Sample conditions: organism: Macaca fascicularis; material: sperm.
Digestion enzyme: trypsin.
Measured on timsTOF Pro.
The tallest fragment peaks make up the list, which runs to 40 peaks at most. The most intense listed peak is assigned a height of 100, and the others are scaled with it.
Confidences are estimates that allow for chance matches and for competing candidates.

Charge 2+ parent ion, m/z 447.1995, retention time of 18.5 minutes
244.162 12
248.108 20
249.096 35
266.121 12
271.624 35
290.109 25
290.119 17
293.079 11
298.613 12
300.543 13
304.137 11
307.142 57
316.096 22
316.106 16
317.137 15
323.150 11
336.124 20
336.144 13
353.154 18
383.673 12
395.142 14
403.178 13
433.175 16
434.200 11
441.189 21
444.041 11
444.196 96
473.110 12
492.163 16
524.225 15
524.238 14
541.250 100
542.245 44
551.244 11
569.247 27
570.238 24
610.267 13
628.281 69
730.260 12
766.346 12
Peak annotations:
y2 +C(cam)K: 307.14
y3 +H: 444.20
y4 +P: 541.25
y5 +S: 628.28
b2 +QH: 266.12
b3 +S: 353.15
y2-NH3: 290.12
y4-NH3: 524.23
y5-H2O: 610.27
b2-H2O: 248.11
b2-NH3: 249.10
b3-NH3: 336.12
b4-NH3: 433.18
b5-H2O: 569.25
b5-NH3: 570.24
b6-NH3: 730.26
Call: QHSPHC(cam)K - probable
PTMs: carbamidomethylation on C6 | Calculated mass: 892.3974 Da | Precursor mass error: -14.4 ppm | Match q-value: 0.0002 | Measured neutral mass: 892.384 Da | Peptide ends: one end was not made by the enzyme | Order not fixed by the main ion series: Q1-H2, C6-K7